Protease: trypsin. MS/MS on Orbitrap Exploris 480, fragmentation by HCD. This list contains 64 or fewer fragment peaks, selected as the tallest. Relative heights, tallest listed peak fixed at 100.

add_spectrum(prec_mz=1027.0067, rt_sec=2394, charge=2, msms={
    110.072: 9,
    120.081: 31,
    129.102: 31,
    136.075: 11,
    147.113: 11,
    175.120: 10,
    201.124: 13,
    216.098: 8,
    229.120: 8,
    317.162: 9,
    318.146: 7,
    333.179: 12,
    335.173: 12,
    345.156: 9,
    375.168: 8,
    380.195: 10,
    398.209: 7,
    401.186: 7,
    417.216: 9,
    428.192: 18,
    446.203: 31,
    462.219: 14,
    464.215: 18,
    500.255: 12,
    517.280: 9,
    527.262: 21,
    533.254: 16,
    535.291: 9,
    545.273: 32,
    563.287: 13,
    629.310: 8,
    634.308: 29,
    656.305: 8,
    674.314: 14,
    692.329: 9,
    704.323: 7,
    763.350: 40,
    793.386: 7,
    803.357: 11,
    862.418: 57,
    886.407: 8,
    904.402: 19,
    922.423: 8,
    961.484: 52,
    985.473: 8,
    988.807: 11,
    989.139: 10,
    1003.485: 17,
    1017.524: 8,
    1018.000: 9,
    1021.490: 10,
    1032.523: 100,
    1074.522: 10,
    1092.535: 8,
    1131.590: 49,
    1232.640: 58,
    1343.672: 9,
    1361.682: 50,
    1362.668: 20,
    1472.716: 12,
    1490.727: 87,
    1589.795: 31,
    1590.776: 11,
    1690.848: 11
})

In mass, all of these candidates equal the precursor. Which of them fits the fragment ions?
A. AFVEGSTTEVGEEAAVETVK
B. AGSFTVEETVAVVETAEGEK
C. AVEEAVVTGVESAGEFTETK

The answer is B.

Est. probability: 99%
Assigned peaks: {"147.113": "y1 +K", "333.179": "y3 +GE", "462.219": "y4 +E", "533.254": "y5 +A", "634.308": "y6 +T", "763.350": "y7 +E", "862.418": "y8 +V", "961.484": "y9 +V", "1032.523": "y10 +A", "1131.590": "y11 +V", "1232.640": "y12 +T", "1361.682": "y13 +E", "1490.727": "y14 +E", "1589.795": "y15 +V", "1690.848": "y16 +T", "216.098": "b3 +AGS", "464.215": "b5 +FT", "563.287": "b6 +V", "692.329": "b7 +E", "922.423": "b9 +ET", "1021.490": "b10 +V", "1092.535": "b11 +A", "129.102": "y1-18", "1343.672": "y13-18", "1472.716": "y14-18", "345.156": "b4-18", "446.203": "b5-18", "545.273": "b6-18", "674.314": "b7-18", "803.357": "b8-18", "904.402": "b9-18", "1003.485": "b10-18", "1074.522": "b11-18", "535.291": "a6", "1018.000": "p-18^2", "201.124": "int TV", "229.120": "int VE", "120.081": "immonium F"}